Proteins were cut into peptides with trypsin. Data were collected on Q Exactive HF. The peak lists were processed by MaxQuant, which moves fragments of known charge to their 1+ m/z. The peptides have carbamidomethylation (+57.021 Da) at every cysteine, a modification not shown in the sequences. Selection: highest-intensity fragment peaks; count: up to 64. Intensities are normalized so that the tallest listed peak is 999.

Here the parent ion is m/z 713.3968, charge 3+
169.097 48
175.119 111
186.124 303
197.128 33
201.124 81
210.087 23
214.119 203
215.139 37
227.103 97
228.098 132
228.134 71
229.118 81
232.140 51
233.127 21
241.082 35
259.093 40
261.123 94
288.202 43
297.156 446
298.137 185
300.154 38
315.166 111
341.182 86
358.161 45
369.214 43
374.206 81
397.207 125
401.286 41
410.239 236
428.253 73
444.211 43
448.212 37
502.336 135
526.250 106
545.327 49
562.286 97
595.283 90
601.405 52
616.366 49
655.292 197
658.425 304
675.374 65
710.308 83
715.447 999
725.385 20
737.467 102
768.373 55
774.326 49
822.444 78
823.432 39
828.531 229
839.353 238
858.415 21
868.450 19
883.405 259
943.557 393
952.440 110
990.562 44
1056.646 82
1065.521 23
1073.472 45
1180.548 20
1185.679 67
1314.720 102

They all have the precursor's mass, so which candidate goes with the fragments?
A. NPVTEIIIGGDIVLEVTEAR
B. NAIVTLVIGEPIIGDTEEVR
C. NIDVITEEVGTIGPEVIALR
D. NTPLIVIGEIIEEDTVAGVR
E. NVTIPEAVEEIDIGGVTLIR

Option E: NVTIPEAVEEIDIGGVTLIR. b and y ions matched: 1 for A, 1 for B, 3 for C, 1 for D and 16 for E.

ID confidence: 99%
Explained peaks: 175.119 [y1], 186.124 [a2], 197.128 [internal TI-18], 201.124 [internal VT], 214.119 [b2], 215.139 [internal TI], 227.103 [internal PE], 228.134 [internal IGG], 229.118 [internal VE], 241.082 [internal EE-18], 259.093 [internal EE], 288.202 [y2], 297.156 [b3-18], 298.137 [b3-17], 300.154 [internal EAV], 315.166 [b3], 358.161 [internal VEE], 397.207 [internal PEAV], 401.286 [y3], 410.239 [b4-18], 428.253 [b4], 502.336 [y4], 526.250 [internal PEAVE], 601.405 [y5], 655.292 [internal PEAVEE], 658.425 [y6], 715.447 [y7], 725.385 [b7], 828.531 [y8], 943.557 [y9], 1056.646 [y10], 1065.521 [b10-17], 1185.679 [y11], 1314.720 [y12]